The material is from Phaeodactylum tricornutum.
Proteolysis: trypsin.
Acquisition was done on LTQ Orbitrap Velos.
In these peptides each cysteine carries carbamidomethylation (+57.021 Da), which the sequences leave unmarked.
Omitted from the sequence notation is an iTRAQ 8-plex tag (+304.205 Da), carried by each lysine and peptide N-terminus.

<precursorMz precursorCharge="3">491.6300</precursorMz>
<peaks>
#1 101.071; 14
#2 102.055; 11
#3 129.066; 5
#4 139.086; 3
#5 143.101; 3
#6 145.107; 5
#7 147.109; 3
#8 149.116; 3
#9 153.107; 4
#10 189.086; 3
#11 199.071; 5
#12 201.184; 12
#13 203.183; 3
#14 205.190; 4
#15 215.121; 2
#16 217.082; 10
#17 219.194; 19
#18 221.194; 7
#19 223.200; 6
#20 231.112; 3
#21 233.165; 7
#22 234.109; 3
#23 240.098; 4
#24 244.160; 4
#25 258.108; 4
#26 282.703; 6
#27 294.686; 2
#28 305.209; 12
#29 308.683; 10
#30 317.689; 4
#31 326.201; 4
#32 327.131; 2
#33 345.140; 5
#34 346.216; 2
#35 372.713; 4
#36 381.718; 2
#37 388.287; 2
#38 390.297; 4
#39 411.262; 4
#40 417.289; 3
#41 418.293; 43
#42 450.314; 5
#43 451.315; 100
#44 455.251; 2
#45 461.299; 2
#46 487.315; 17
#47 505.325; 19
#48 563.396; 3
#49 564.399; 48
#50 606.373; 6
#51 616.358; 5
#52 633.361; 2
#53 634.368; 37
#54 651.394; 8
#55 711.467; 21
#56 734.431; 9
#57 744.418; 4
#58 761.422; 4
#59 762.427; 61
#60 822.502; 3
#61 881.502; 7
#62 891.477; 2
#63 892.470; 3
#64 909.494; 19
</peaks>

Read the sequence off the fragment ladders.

Precursor m/z 491.6300, charge 3+, neutral mass 1471.868 Da.

y ions in order from the C-terminus, measured from water plus a proton (19.018):
y1 451.315: +432.297 = K(+304.21)
y2 564.399: +113.084 = L/I
y3 711.467: +147.068 = F
End of the y ladder to MH+: 761.41 = a gap, left open

b ladder (N-terminus first), start = proton (1.007):
b1 418.293: +417.286 = L/I with the terminal +304.21
b2 505.325: +87.032 = S
b3 634.368: +129.043 = E
b4 762.427: +128.059 = Q
b5 909.494: +147.067 = F
MH+ less water exceeds the last b ion by 545.37, corresponding to a gap that could be K(+304.21) + L/I

The peptide in the match is LSEQFLK, at 1471.886 Da by calculation. Caveat: nothing in these steps tells L from I.

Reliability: 90%
Peak annotations: [(451.315, "y1"), (762.427, "b4"), (564.399, "y2"), (418.293, "b1"), (634.368, "b3"), (711.467, "y3"), (505.325, "b2"), (909.494, "b5"), (487.315, "b2-H2O"), (101.071, "immonium Q"), (305.209, "cleaved tag"), (102.055, "immonium E"), (217.082, "int SE"), (734.431, "a4"), (881.502, "a5"), (282.703, "y2^2"), (606.373, "a3"), (199.071, "int SE-H2O"), (616.358, "b3-H2O"), (345.140, "int SEQ"), (240.098, "int EQ-H2O"), (390.297, "a1"), (744.418, "b4-H2O"), (258.108, "int EQ"), (189.086, "int SE-CO"), (822.502, "y4-NH3"), (892.470, "b5-NH3"), (891.477, "b5-H2O")]